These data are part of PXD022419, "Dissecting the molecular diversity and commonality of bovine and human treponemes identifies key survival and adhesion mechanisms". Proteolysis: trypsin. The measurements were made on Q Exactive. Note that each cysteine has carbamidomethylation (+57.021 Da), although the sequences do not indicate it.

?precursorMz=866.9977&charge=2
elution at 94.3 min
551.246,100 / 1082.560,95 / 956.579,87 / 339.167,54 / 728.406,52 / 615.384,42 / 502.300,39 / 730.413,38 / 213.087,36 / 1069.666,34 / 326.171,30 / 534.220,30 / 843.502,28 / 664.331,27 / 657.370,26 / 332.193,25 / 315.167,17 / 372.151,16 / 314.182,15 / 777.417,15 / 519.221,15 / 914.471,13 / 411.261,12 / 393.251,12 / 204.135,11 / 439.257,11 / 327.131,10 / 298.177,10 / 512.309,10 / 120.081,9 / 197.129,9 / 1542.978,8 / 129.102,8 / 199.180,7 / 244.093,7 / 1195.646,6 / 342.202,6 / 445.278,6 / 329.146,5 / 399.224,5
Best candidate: [Gln->pyro-Glu]-QLNPDLILLDIGIQGK
Confidence: 0.99
Chemical formula: C79H133N19O24
Mass error: +2.2 ppm
Bond coverage: 11 of 15
Order not shown by the fragments: Q1-N3, P4-D5, G15-K16
Peaks accounted for:
129.102 → y1-H2O
197.129 → a2
204.135 → y2
213.087 → internal-PD
314.182 → y3-H2O
315.167 → y3-NH3
326.171 → internal-PDL
327.131 → internal-NPD
332.193 → y3
339.167 → b3
342.202 → internal-DLI
399.224 → internal-LDIG
439.257 → internal-PDLI
445.278 → y4
502.300 → y5
534.220 → b5-NH3
551.246 → b5
615.384 → y6
664.331 → b6
730.413 → y7
777.417 → b7
843.502 → y8
956.579 → y9
1069.666 → y10